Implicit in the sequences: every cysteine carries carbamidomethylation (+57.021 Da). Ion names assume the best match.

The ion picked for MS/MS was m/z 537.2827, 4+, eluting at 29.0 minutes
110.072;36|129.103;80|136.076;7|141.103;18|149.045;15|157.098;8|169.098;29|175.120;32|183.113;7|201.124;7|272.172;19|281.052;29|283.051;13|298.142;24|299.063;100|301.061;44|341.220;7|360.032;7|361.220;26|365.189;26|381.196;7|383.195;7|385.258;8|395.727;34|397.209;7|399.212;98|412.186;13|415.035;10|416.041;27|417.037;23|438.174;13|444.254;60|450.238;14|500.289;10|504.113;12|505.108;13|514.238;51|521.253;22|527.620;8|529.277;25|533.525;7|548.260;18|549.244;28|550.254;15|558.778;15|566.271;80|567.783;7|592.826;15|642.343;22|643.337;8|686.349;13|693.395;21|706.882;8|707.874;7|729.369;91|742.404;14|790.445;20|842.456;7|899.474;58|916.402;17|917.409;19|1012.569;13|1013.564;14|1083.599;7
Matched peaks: 175.120 -> y1 +R, 399.212 -> y3 +HS, 514.238 -> y4 +D, 729.369 -> y6 +SK, 365.189 -> y6 2+, 842.456 -> y7 +I, 899.474 -> y8 +G, 450.238 -> y8 2+, 1012.569 -> y9 +L, 1083.599 -> y10 +A, 592.826 -> y11 2+ +T, 706.882 -> y13 2+ +EV, 742.404 -> y14 2+ +A, 527.620 -> y15 3+ +P, 566.271 -> b5, 567.783 -> b11 2+, 412.186 -> b4-NH3, 548.260 -> b5-H2O, 549.244 -> b5-NH3, 558.778 -> b11-H2O 2+, 141.103 -> PA-CO internal, 169.098 -> PA internal, 183.113 -> VT-H2O internal, 201.124 -> VT internal, 298.142 -> PAE internal, 397.209 -> PAEV internal, 438.174 -> DNAH internal, 110.072 -> Imm-H, 1013.564 -> y9 M+1
Candidate peptides:
* KDNAHPAEVTALGISKDHSR	99%
Molecular formula: C90H148N30O31
Calculated mass: 2145.0927 Da
Precursor mass error: +4.2 ppm
Intensity explained: 50%
Bonds covered: 12 of 19
Source protein: WD repeat and FYVE domain-containing protein 3 (WDFY3, Q8IZQ1)
Organism: Homo sapiens
Measured neutral mass: 2145.102 Da

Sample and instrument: Species of origin: Homo sapiens. The protease here was trypsin. Method used for fragmentation: HCD.